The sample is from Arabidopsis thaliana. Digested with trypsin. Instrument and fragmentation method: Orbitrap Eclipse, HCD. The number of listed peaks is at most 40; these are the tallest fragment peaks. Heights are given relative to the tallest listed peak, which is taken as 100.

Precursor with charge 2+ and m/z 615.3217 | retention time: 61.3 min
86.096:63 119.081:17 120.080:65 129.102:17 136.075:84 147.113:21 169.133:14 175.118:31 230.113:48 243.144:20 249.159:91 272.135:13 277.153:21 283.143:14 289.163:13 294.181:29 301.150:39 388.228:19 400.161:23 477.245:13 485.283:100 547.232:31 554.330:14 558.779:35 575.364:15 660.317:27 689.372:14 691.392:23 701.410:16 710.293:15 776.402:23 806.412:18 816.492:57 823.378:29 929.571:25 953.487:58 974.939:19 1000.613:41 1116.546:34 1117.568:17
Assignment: IYFDHFIFK
Certainty: almost certain
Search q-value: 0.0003
Protein match: Acyl-acyl carrier protein thioesterase ATL3, chloroplastic (ALT3, Q8W583)
Order not shown by the fragments: none
Fragment ions: y1 147.113, y2 294.181, y4 554.330, y5 691.392, y6 806.412, y7 953.487, y7 2+ 477.245, y8 1116.546, y8 2+ 558.779, b2 277.153, b6 823.378, y1-H2O 129.102, a2 249.159, internal-FDH 400.161, internal-FDHF 547.232, Imm-L/I 86.096, Imm-F 120.080, Imm-Y 136.075
Likely also present: TQALGAISSLIR (2+), giving y1 175.118, b2 230.113, b3 301.150, y8 816.492, y9 929.571, y10 1000.613